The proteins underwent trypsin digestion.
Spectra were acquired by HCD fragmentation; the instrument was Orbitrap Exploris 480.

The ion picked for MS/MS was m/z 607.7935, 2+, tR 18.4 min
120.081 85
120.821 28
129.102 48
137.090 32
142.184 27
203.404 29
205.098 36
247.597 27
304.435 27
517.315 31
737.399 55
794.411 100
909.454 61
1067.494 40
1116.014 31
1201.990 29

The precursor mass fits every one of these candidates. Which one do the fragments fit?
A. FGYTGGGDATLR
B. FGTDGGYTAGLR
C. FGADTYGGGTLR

Answer: B
Matched b and y fragment ions: 2 for A, 6 for B and 2 for C.

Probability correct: 0.99
Interpreted peaks:
120.081,immonium F
205.098,b2
517.315,y5
737.399,y7
794.411,y8
909.454,y9
1067.494,y11